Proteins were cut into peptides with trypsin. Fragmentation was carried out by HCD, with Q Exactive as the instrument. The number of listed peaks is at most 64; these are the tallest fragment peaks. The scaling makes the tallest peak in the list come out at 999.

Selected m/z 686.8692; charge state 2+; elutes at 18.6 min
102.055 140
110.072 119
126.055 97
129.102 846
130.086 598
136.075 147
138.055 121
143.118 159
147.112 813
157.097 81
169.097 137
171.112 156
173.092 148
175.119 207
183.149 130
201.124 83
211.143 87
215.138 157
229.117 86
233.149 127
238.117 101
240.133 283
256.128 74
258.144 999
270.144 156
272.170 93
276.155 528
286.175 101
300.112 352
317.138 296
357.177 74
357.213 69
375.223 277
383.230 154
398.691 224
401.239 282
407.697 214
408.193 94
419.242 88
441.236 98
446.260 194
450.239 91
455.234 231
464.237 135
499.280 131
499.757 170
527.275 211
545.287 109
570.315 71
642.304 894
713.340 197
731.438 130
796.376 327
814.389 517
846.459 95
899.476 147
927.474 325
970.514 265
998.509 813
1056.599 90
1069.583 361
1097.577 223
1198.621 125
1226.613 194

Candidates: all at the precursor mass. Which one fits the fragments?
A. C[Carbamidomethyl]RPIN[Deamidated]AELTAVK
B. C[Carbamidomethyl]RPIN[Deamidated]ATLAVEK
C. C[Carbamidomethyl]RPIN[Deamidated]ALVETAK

B fits best. Ion types: b and y; matched: 10 for A, 20 for B and 10 for C.

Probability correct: 0.99
Peak labels: 102.055 = immonium E, 129.102 = y(1)-18, 130.086 = y(1)-17, 143.118 = int. AV-28, 147.112 = y(1), 171.112 = int. AV, 173.092 = int. AT, 183.149 = int. PI-28, 201.124 = int. IN[Deamidated]-28, 211.143 = int. PI, 215.138 = int. TL, 229.117 = int. IN[Deamidated], 258.144 = y(2)-18, 276.155 = y(2), 286.175 = int. ATL, 300.112 = b(2)-17, 317.138 = b(2), 357.177 = b(6)(2+), 357.213 = y(3)-18, 375.223 = y(3), 398.691 = b(7)-18(2+), 407.697 = b(7)(2+), 446.260 = y(4), 455.234 = b(8)-18(2+), 464.237 = b(8)(2+), 499.280 = a(4), 499.757 = b(9)(2+), 527.275 = b(4), 642.304 = b(5), 713.340 = b(6), 731.438 = y(7), 796.376 = b(7)-18, 814.389 = b(7), 846.459 = y(8), 899.476 = a(8), 927.474 = b(8), 970.514 = a(9), 998.509 = b(9), 1056.599 = y(10), 1069.583 = a(10), 1097.577 = b(10), 1198.621 = a(11), 1226.613 = b(11)